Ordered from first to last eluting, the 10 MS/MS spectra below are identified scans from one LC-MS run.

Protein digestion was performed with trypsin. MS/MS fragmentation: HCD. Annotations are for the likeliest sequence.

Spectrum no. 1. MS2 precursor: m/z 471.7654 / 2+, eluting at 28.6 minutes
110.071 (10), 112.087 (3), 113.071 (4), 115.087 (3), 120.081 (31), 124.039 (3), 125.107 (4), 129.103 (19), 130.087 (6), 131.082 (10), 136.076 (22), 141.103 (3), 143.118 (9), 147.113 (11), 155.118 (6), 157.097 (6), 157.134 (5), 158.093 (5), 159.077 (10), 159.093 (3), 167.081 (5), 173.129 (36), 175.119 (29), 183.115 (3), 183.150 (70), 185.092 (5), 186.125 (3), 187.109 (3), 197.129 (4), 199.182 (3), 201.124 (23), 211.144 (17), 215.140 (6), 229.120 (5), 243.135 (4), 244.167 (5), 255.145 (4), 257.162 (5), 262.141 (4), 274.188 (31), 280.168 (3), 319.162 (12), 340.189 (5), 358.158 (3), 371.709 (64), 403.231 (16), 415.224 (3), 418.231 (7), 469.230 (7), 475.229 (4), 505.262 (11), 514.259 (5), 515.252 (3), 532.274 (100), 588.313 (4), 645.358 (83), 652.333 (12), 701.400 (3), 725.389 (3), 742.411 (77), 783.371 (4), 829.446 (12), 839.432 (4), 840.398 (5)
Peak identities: 175.119: y1 +R; 274.188: y2 +V; 403.231: y3 +E; 532.274: y4 +E; 645.358: y5 +I; 742.411: y6 +P; 371.709: y6++; 829.446: y7 +S; 415.224: y7++; 201.124: b2 +LS; 158.093: y1-NH3; 257.162: y2-NH3; 514.259: y4-H2O; 515.252: y4-NH3; 725.389: y6-NH3; 183.115: b2-H2O; 280.168: b3-H2O; 173.129: a2; 157.097: internal SP-CO; 167.081: internal SP-H2O; 183.150: internal PI-CO; 185.092: internal SP; 211.144: internal PI; 215.140: internal IE-CO; 229.120: internal EV; 243.135: internal IE; 340.189: internal PIE; 469.230: internal PIEE; 112.087: Imm-R-NH3
Matches:
#1 LSPIEEVR	0.98
PTMs: none; Calculated monoisotopic mass: 941.5182 Da; Bonds covered: 7 of 7
Likely also present: TGMFSVGDK (2+), giving 147.113: y1; 159.077: b2; 262.141: y2; 319.162: y3; 418.231: y4; 505.262: y5; 652.333: y6; 783.371: y7; 840.398: y8

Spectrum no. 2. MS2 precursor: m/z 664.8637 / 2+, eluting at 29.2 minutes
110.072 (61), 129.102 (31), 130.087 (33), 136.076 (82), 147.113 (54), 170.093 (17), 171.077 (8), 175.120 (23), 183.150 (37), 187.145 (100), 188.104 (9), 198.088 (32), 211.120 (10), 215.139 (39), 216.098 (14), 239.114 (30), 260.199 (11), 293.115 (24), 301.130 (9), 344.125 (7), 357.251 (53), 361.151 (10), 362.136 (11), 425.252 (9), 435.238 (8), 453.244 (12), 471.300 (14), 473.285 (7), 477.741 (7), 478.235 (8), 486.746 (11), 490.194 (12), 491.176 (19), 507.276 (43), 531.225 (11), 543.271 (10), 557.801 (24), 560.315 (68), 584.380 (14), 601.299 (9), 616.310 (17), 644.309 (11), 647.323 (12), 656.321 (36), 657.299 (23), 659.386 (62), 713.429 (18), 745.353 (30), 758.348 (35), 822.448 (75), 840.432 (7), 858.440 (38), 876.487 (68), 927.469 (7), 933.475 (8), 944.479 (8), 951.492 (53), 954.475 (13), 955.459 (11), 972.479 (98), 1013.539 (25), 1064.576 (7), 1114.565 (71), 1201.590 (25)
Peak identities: 147.113: y1 +K; 260.199: y2 +I; 357.251: y3 +P; 471.300: y4 +N; 584.380: y5 +L; 713.429: y6 +E; 876.487: y7 +Y; 1013.539: y8 +H; 507.276: y8++; 557.801: y9++ +T; 215.139: b2 +TL; 453.244: b4 +TH; 616.310: b5 +Y; 745.353: b6 +E; 858.440: b7 +L; 972.479: b8 +N; 486.746: b8++; 129.102: y1-H2O; 130.087: y1-NH3; 435.238: b4-H2O; 840.432: b7-H2O; 954.475: b8-H2O; 955.459: b8-NH3; 477.741: b8-H2O++; 478.235: b8-NH3++; 187.145: a2; 425.252: a4; 211.120: internal TH-CO; 239.114: internal TH; 293.115: internal YE; 301.130: internal HY; 531.225: internal THYE; 110.072: Imm-H; 136.076: Imm-Y
Matches:
#1 TLTHYELNPIK	0.98
PTMs: none; Calculated monoisotopic mass: 1327.7136 Da; Bonds covered: 9 of 10

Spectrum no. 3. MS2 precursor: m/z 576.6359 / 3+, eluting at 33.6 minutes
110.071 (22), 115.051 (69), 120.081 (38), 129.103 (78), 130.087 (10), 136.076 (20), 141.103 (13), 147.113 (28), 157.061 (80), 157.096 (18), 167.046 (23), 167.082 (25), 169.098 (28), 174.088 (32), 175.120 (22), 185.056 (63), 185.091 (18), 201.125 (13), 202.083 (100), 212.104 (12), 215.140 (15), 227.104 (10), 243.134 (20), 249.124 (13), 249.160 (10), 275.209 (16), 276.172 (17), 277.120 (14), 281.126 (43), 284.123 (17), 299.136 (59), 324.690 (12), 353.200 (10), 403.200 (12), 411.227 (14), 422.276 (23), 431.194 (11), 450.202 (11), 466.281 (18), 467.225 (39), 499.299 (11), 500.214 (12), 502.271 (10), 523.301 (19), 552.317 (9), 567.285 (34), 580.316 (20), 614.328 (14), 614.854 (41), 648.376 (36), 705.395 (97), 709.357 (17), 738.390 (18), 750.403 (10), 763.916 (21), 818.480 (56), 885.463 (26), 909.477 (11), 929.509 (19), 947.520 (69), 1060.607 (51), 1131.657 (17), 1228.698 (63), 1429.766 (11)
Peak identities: 147.113: y1 +K; 275.209: y2 +K; 422.276: y3 +F; 648.376: y5 +PE; 324.690: y5++; 705.395: y6 +G; 353.200: y6++; 818.480: y7 +L; 947.520: y8 +E; 1060.607: y9 +I; 1228.698: y11 +PA; 614.854: y11++; 1429.766: y13 +SN; 763.916: y14++ +P; 202.083: b2 +SN; 299.136: b3 +P; 500.214: b5 +SN; 129.103: y1-H2O; 130.087: y1-NH3; 929.509: y8-H2O; 185.056: b2-NH3; 281.126: b3-H2O; 174.088: a2; 141.103: internal PA-CO; 157.096: internal PS-CO; 167.082: internal PS-H2O; 169.098: internal PA; 185.091: internal PS; 212.104: internal NP; 215.140: internal IE-CO; 227.104: internal PE; 243.134: internal IE; 249.124: internal EF-CO; 276.172: internal FK; 277.120: internal EF; 284.123: internal GPE; 411.227: internal PAIE; 431.194: internal GPEF; 467.225: internal PSNPA; 502.271: internal PEFK; 120.081: Imm-F
Matches:
#1 SNPSNPAIELGPEFKK	0.99
PTMs: none; Calculated monoisotopic mass: 1726.8890 Da; Bonds covered: 11 of 15

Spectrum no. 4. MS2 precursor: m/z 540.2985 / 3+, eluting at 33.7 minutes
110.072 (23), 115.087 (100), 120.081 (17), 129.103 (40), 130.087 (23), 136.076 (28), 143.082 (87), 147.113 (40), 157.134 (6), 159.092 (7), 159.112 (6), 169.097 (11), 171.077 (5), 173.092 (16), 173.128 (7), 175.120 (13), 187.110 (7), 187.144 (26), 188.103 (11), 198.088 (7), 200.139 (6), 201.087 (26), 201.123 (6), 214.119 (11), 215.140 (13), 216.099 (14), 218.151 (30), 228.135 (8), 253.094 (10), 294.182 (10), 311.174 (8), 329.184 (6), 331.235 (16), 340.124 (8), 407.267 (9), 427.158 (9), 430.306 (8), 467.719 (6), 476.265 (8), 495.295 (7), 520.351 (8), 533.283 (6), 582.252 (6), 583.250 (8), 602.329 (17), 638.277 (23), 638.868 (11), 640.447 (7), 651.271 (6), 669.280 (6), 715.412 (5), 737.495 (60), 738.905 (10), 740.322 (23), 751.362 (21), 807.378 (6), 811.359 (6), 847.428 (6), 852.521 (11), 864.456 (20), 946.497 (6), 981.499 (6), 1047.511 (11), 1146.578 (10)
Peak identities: 147.113: y1 +K; 218.151: y2 +A; 331.235: y3 +L; 430.306: y4 +V; 640.447: y6 +PI; 737.495: y7 +P; 852.521: y8 +D; 495.295: y9++ +H; 638.868: y12++ +LSS; 738.905: y14++ +AE; 143.082: b2 +AA; 214.119: b3 +A; 129.103: y1-H2O; 130.087: y1-NH3; 200.139: y2-H2O; 201.123: y2-NH3; 115.087: a2; 173.092: internal AE-CO; 201.087: internal AE; 253.094: internal HD; 340.124: internal SHD; 407.267: internal PPIV; 427.158: internal SSHD; 520.351: internal PPIVL; 110.072: Imm-H
Matches:
#1 AAAELSSHDPPIVLAK	0.99
PTMs: none; Calculated monoisotopic mass: 1617.8726 Da; Bonds covered: 11 of 15

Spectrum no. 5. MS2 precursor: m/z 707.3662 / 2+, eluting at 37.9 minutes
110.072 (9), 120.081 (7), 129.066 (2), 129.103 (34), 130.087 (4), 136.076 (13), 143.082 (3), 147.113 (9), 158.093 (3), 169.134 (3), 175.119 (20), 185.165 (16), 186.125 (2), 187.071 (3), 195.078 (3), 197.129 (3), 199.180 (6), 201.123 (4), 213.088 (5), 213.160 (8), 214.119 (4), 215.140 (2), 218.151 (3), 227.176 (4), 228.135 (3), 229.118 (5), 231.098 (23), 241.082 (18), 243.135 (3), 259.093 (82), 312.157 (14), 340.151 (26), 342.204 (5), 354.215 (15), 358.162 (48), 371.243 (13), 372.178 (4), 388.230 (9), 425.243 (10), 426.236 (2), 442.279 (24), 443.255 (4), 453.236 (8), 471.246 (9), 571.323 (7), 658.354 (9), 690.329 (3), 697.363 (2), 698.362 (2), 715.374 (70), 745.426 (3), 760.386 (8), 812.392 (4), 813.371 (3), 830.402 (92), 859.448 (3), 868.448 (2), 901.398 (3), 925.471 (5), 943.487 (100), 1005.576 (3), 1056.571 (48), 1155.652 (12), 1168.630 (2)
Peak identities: 175.119: y1 +R; 371.243: y3 +PV; 442.279: y4 +A; 571.323: y5 +E; 658.354: y6 +S; 715.374: y7 +G; 830.402: y8 +D; 943.487: y9 +L; 1056.571: y10 +I; 259.093: b2 +EE; 358.162: b3 +V; 471.246: b4 +I; 158.093: y1-NH3; 354.215: y3-NH3; 697.363: y7-H2O; 812.392: y8-H2O; 813.371: y8-NH3; 925.471: y9-H2O; 241.082: b2-H2O; 340.151: b3-H2O; 453.236: b4-H2O; 231.098: a2; 443.255: a4; 698.362: parent-H2O++; 169.134: internal PV-CO; 185.165: internal VI-CO; 197.129: internal PV; 199.180: internal IL-CO; 201.123: internal EV-CO; 213.160: internal VI; 227.176: internal IL; 229.118: internal EV; 342.204: internal EVI
Matches:
#1 EEVILDGSEAPVR	0.99
PTMs: none; Calculated monoisotopic mass: 1412.7147 Da; Bonds covered: 10 of 12

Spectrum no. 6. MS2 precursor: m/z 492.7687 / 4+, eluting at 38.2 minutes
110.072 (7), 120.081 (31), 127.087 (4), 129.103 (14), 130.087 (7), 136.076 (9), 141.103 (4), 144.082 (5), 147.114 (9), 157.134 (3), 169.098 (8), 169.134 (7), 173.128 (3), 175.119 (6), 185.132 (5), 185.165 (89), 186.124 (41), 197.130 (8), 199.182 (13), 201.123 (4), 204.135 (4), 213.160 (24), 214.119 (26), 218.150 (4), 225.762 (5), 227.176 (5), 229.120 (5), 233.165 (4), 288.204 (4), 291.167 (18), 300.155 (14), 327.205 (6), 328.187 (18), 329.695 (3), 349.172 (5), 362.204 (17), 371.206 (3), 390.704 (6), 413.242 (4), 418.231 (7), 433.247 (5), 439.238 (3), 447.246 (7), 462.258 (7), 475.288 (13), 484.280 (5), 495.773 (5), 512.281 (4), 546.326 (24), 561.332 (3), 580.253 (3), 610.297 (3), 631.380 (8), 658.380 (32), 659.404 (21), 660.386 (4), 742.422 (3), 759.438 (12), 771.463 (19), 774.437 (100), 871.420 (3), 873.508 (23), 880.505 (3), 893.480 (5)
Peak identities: 147.114: y1 +K; 218.150: y2 +A; 418.231: y4 +AE; 186.124: b2 +KG; 610.297: b6; 390.704: b8++ +LG; 893.480: b9 +L; 447.246: b9++; 495.773: b10++ +P; 129.103: y1-H2O; 130.087: y1-NH3; 201.123: y2-NH3; 169.098: b2-NH3; 110.072: Imm-H; 120.081: Imm-F
Matches:
#1 KGGTEHLGLPVFNTVAEAK	0.90
PTMs: none; Calculated monoisotopic mass: 1967.0476 Da; Bonds covered: 8 of 18

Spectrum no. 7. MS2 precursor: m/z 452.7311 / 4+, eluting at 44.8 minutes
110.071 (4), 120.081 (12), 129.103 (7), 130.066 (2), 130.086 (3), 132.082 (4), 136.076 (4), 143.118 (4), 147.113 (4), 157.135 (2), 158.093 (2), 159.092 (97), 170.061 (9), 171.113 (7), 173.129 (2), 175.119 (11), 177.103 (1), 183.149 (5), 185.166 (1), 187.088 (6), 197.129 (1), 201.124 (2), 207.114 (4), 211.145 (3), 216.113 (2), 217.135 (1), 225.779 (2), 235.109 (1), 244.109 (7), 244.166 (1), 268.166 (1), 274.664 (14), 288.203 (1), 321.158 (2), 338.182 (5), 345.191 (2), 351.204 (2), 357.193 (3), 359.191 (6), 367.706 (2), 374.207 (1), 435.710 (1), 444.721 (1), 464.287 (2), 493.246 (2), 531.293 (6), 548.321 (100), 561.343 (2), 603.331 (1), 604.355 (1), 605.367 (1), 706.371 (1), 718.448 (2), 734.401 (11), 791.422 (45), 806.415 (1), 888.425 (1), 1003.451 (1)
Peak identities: 147.113: y1 +K; 351.204: y3 +GF; 464.287: y4 +L; 561.343: y5 +P; 888.425: b7; 444.721: b7++; 493.246: b8++ +P; 129.103: y1-H2O; 130.086: y1-NH3; 806.415: y7-NH3; 435.710: b7-H2O++; 120.081: Imm-F
Matches:
#1 MRELDKDPFDPLGFK	0.90
PTMs: none; Calculated monoisotopic mass: 1806.8975 Da; Bonds covered: 6 of 14

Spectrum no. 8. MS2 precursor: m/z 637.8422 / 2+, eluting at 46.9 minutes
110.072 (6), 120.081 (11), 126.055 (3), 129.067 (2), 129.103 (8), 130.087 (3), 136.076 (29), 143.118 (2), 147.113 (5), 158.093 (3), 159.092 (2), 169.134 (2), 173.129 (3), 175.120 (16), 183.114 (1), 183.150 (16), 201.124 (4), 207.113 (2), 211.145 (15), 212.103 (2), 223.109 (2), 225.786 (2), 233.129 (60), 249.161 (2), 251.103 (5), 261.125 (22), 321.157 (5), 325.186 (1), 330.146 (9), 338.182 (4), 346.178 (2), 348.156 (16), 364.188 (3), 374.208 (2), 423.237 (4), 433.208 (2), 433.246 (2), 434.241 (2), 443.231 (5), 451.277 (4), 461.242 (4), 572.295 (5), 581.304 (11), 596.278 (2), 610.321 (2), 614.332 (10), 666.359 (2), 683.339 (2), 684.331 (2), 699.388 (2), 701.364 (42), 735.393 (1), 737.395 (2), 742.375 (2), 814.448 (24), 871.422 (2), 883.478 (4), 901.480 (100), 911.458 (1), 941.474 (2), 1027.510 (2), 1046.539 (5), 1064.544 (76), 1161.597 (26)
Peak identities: 175.120: y1 +R; 338.182: y2 +Y; 614.332: y4 +YI; 701.364: y5 +S; 814.448: y6 +I; 901.480: y7 +S; 1064.544: y8 +Y; 1161.597: y9 +P; 581.304: y9++; 211.145: b2 +IP; 374.208: b3 +Y; 461.242: b4 +S; 158.093: y1-NH3; 321.157: y2-NH3; 434.241: y3-NH3; 684.331: y5-NH3; 883.478: y7-H2O; 1046.539: y8-H2O; 572.295: y9-H2O++; 443.231: b4-H2O; 183.150: a2; 433.246: a4; 173.129: internal SI-CO; 183.114: internal SI-H2O; 201.124: internal SI; 223.109: internal YS-CO; 233.129: internal PY-CO; 251.103: internal YS; 261.125: internal PY; 330.146: internal PYS-H2O; 346.178: internal YSI-H2O; 348.156: internal PYS; 364.188: internal YSI; 136.076: Imm-Y
Matches:
#1 IPYSISYIYR	0.99
PTMs: none; Calculated monoisotopic mass: 1273.6707 Da; Bonds covered: 8 of 9

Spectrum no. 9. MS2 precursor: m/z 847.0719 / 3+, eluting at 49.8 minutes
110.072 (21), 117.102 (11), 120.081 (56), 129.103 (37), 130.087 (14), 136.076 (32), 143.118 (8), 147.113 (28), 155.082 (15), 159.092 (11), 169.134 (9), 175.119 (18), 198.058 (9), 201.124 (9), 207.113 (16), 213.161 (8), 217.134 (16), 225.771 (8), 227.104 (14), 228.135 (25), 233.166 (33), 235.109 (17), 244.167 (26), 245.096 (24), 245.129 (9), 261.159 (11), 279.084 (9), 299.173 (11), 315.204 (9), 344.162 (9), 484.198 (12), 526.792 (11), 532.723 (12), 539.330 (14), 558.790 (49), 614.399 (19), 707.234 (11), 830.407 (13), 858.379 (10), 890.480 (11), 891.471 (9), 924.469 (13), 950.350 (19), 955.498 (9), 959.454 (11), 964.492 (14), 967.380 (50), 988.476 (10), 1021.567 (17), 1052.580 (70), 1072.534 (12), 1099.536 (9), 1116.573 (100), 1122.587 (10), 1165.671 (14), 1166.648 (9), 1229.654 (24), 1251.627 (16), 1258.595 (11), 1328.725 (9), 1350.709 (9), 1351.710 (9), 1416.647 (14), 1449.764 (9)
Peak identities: 147.113: y1 +K; 614.399: y5; 890.480: y7 +M(ox)E; 1116.573: y9 +PE; 558.790: y9++; 1229.654: y10 +I; 1328.725: y11 +V; 261.159: b2 +FL; 967.380: b8; 129.103: y1-H2O; 130.087: y1-NH3; 1052.580: y9-CH4SO; 1099.536: y9-NH3; 526.792: y9-CH4SO++; 950.350: b8-NH3; 233.166: a2; 120.081: Imm-F
Matches:
#1 FLQM(ox)SDDNPFVIPEM(ox)EPTLRK	0.90
PTMs: oxidation on M4 and oxidation on M15; Calculated monoisotopic mass: 2538.2134 Da; Bonds covered: 8 of 20

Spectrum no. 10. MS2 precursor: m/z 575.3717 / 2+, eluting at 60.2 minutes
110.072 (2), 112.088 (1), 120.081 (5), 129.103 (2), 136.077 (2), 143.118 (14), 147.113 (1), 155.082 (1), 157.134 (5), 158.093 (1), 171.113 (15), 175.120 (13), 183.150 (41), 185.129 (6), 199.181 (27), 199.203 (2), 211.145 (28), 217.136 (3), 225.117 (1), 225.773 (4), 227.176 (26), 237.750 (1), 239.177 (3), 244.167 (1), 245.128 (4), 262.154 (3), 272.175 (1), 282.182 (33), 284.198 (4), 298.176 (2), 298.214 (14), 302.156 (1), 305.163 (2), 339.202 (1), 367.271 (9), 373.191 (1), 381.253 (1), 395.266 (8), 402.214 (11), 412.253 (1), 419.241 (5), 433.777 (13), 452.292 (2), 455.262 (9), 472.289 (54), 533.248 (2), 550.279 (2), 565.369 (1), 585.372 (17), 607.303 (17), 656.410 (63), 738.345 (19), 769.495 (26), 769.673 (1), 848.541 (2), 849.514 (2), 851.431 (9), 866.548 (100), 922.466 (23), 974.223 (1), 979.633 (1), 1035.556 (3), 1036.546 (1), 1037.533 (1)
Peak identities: 175.120: y1 +R; 262.154: y2 +S; 472.289: y4 +PL; 585.372: y5 +I; 656.410: y6 +A; 769.495: y7 +L; 866.548: y8 +P; 433.777: y8++; 979.633: y9 +I; 171.113: b2 +GL; 284.198: b3 +I; 381.253: b4 +P; 565.369: b6 +LA; 158.093: y1-NH3; 245.128: y2-NH3; 455.262: y4-NH3; 848.541: y8-H2O; 849.514: y8-NH3; 143.118: a2; 157.134: internal LA-CO; 183.150: internal IP-CO; 185.129: internal LA; 211.145: internal IP; 282.182: internal PLA; 298.176: internal PLS; 395.266: internal IPLA; 112.088: Imm-R-NH3
Matches:
#1 GLIPLAIPLSR	0.99
PTMs: none; Calculated monoisotopic mass: 1148.7281 Da; Bonds covered: 8 of 10
Likely also present: LLALMGMPFR (2+), giving 227.176: b2; 298.214: b3; 419.241: y3; 550.279: y4; 607.303: y5; 738.345: y6; 851.431: y7; 922.466: y8; 1035.556: y9